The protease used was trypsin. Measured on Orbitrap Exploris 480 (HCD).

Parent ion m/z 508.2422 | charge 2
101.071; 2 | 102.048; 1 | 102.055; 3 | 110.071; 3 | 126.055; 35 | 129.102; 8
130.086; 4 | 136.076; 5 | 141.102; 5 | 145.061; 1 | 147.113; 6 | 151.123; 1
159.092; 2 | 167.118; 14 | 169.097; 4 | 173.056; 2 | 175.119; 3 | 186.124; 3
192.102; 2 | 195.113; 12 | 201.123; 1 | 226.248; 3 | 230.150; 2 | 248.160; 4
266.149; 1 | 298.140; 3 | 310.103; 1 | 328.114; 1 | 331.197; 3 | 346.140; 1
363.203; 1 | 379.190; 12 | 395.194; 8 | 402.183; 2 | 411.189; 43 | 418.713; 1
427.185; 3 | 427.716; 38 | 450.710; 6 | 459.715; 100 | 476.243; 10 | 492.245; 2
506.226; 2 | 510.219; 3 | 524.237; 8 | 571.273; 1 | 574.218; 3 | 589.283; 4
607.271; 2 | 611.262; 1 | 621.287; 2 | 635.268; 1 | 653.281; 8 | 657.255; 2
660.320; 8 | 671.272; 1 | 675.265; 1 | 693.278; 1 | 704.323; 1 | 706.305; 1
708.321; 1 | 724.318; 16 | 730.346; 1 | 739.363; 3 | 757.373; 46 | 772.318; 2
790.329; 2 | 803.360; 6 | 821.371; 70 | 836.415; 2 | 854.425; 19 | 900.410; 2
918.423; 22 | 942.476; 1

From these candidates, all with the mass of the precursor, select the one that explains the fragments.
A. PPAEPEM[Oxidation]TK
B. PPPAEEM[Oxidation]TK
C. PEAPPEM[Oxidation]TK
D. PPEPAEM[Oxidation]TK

The answer is B. Matching the b and y ions to the spectrum gives 12 for A, 14 for B, 9 for C and 12 for D.

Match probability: 0.99
Identified fragments: 102.055 -> immonium E | 129.102 -> y1-H2O | 130.086 -> y1-NH3 | 141.102 -> internal PA-CO | 147.113 -> y1 | 167.118 -> a2 | 169.097 -> internal PA | 195.113 -> b2 | 230.150 -> y2-H2O | 248.160 -> y2 | 266.149 -> internal PPA | 298.140 -> internal PAE | 331.197 -> y3-CH4SO | 363.203 -> b4 | 379.190 -> y7-CH4SO²⁺ | 395.194 -> y3 | 402.183 -> y7-H2O²⁺ | 411.189 -> y7²⁺ | 427.185 -> internal PAEE | 427.716 -> y8-CH4SO²⁺ | 450.710 -> y8-H2O²⁺ | 459.715 -> y8²⁺ | 476.243 -> prec-CH4SO²⁺ | 492.245 -> b5 | 506.226 -> y4-H2O | 524.237 -> y4 | 574.218 -> internal PAEEM[Oxidation] | 589.283 -> y5-CH4SO | 621.287 -> b6 | 635.268 -> y5-H2O | 653.281 -> y5 | 660.320 -> y6-CH4SO | 671.272 -> internal PPAEEM[Oxidation] | 675.265 -> internal PAEEM[Oxidation]T | 704.323 -> b7-CH4SO | 706.305 -> y6-H2O | 724.318 -> y6 | 757.373 -> y7-CH4SO | 803.360 -> y7-H2O | 821.371 -> y7 | 854.425 -> y8-CH4SO | 900.410 -> y8-H2O | 918.423 -> y8